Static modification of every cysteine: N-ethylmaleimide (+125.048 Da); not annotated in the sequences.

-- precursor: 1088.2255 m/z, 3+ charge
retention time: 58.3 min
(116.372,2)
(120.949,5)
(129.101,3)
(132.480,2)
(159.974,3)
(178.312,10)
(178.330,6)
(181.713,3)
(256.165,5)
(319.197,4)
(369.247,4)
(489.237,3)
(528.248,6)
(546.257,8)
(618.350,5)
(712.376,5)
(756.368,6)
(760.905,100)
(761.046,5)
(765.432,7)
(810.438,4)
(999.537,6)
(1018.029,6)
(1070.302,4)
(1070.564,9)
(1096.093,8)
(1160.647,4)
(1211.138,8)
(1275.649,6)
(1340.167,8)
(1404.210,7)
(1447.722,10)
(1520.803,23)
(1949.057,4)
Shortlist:
1. GVVLSQEETEGVTSGAVVPPGQAAPHPPTPTPR, probability 90%
PTMs: none | Formula: C142H228N40O48 | Calculated monoisotopic mass: 3261.6630 Da | Error: -2.5 ppm | Intensity explained: 74% | Backbone bonds with an ion: 14 of 32 | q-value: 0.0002 | Order taken from the database: G1-V3, T9-E10, G11-V12, T13-V17, P20-A23, P25-H26, P27-R33
Fragment matches: 765.432 (y7), 999.537 (y9), 1070.564 (y10), 712.376 (y14^2), 1520.803 (y15), 760.905 (y15^2), 810.438 (y16^2), 1018.029 (y21^2), 1096.093 (y23^2), 1211.138 (y25^2), 1275.649 (y26^2), 1340.167 (y27^2), 1404.210 (y28^2), 1447.722 (y29^2), 256.165 (b3), 369.247 (b4), 129.101 (a2)

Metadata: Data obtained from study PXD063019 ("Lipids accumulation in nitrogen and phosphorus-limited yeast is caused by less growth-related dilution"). The study covers Yarrowia lipolytica and Rhodotorula toruloides. Sample details: strain: IFO0880; material: cells; method: label-free data-dependent acquisition, Orbitrap Fusion Lumos. The enzyme used for digestion was trypsin. Fragmentation technique: HCD.